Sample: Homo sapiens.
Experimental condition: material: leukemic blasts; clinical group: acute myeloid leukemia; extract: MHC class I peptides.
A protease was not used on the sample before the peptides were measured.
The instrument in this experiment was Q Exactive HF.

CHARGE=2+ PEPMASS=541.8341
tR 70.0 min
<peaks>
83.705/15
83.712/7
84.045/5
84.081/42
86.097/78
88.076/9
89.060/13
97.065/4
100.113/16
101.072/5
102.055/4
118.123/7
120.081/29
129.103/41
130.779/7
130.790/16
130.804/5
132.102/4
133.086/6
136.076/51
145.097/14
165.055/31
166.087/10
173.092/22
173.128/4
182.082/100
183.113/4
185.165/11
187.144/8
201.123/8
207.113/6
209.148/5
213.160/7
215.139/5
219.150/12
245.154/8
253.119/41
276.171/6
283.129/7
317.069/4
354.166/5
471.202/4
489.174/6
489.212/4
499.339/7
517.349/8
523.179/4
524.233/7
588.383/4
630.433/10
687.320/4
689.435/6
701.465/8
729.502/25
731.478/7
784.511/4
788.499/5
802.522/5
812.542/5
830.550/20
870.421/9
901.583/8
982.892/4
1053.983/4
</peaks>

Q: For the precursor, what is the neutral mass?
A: 1081.654 Da, found by subtracting 1.00728 from the m/z and multiplying the difference by 2.

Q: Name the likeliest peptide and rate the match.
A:
1. KFKIIVTAY - 99%

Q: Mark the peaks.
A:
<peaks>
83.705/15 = none
83.712/7 = none
84.045/5 = none
84.081/42 = imm. K-NH3
86.097/78 = imm. L/I
88.076/9 = none
89.060/13 = none
97.065/4 = none
100.113/16 = none
101.072/5 = none
102.055/4 = none
118.123/7 = none
120.081/29 = imm. F
129.103/41 = none
130.779/7 = none
130.790/16 = none
130.804/5 = none
132.102/4 = none
133.086/6 = none
136.076/51 = imm. Y
145.097/14 = internal TA-CO
165.055/31 = none
166.087/10 = none
173.092/22 = internal TA
173.128/4 = internal VT-CO
182.082/100 = y1
183.113/4 = internal VT-H2O
185.165/11 = internal IV-CO
187.144/8 = none
201.123/8 = internal VT
207.113/6 = none
209.148/5 = none
213.160/7 = internal IV
215.139/5 = none
219.150/12 = none
245.154/8 = none
253.119/41 = y2
276.171/6 = b2
283.129/7 = none
317.069/4 = none
354.166/5 = y3
471.202/4 = none
489.174/6 = none
489.212/4 = none
499.339/7 = b4-H2O
517.349/8 = b4
523.179/4 = none
524.233/7 = none
588.383/4 = none
630.433/10 = b5
687.320/4 = none
689.435/6 = none
701.465/8 = none
729.502/25 = b6
731.478/7 = none
784.511/4 = none
788.499/5 = none
802.522/5 = none
812.542/5 = b7-H2O
830.550/20 = b7
870.421/9 = none
901.583/8 = b8
982.892/4 = none
1053.983/4 = none
</peaks>

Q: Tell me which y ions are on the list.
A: y1, y2 and y3.

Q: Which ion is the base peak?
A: m/z 182.082 represents y1, namely the last residue (Y), charge 1+.

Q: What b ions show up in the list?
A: b2, b4, b5, b6, b7 and b8.

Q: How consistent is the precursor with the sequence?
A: The calculated value is m/z 541.8341, and the resulting error is +0.1 ppm.